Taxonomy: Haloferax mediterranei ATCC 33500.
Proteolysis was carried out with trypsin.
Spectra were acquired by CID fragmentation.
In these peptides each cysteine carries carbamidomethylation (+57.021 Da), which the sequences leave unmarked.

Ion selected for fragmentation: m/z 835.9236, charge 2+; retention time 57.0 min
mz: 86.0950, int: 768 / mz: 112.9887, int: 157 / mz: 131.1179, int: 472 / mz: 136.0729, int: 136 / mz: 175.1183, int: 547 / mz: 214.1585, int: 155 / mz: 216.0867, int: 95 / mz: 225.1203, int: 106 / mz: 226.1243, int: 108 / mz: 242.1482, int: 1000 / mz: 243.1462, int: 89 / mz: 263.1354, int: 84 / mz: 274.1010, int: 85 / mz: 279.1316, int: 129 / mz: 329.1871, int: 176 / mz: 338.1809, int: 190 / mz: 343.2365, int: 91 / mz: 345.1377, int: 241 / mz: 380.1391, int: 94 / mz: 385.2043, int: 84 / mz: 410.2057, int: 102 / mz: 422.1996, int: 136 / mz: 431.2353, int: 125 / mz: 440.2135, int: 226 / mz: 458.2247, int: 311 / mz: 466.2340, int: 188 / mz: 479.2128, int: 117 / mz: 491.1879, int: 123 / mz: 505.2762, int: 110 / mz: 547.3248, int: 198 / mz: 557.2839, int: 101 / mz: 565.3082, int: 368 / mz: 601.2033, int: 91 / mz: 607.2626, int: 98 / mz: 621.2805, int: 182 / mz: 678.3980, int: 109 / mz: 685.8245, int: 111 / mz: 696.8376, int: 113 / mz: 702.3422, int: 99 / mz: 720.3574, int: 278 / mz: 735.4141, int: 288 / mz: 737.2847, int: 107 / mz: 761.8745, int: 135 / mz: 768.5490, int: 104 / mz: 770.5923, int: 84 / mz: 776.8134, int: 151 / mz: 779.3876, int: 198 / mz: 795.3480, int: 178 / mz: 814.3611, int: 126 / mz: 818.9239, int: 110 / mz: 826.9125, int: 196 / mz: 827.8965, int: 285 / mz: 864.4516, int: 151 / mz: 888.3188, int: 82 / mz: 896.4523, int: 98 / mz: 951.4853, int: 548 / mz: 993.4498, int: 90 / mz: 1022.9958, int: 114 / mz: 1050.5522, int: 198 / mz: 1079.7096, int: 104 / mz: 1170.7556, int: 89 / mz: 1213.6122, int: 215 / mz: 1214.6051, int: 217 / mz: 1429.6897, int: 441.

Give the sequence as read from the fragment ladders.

The 2+ precursor ion, m/z 835.9236, has neutral mass 1669.833 Da.

We read the y series from the C-terminus, starting from water plus a proton (19.018):
y1 175.1183: +156.1005 = R
y2 338.1809: +163.0626 = Y
y3 466.2340: +128.0531 = Q
y4 565.3082: +99.0742 = V
y5 678.3980: +113.0898 = L/I
y6 735.4141: +57.0161 = G
y7 864.4516: +129.0375 = E
y8 951.4853: +87.0337 = S
y9 1050.5522: +99.0669 = V
y10 1213.6122: +163.0600 = Y
y12 1429.6897: +216.0775 = a gap consistent with D + T, or E + S
How far from the last y ion to MH+? 241.15 = a gap consistent with L/I + Q

We read the b series from the N-terminus, starting from a proton (1.007):
b2 242.1482: +241.1409 = a gap consistent with L/I + Q
b3 329.1871: +87.0389 = S
b4 458.2247: +129.0376 = E
b5 621.2805: +163.0558 = Y
b6 720.3574: +99.0769 = V
b? 993.4498: +273.0924 = a gap consistent with S + W

Putting the steps together: <241.1409>SEYVSEGLVQYR. This is not a full sequence. Leu and Ile weigh the same, so both are written L.

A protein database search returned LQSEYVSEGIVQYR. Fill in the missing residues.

LQ weighs 241.143, for the gap of 241.1409.
The whole peptide comes to 1669.831 Da, against 1669.833 measured.

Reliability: 0.99
What each peak is: {"86.10": "immonium L/I", "136.07": "immonium Y", "175.12": "y1", "214.16": "a2", "225.12": "b2-NH3", "242.15": "b2", "263.14": "internal YV", "274.10": "internal SEG", "329.19": "b3", "338.18": "y2", "345.14": "internal QSE", "440.21": "b4-H2O", "458.22": "b4", "466.23": "y3", "479.21": "internal SEYV", "565.31": "y4", "621.28": "b5", "678.40": "y5", "702.34": "b6-H2O", "720.36": "b6", "735.41": "y6", "779.39": "y13^2+", "826.91": "prec-H2O^2+", "864.45": "y7", "951.49": "y8", "993.45": "b9", "1050.55": "y9", "1213.61": "y10", "1214.61": "y10 iso1", "1429.69": "y12"}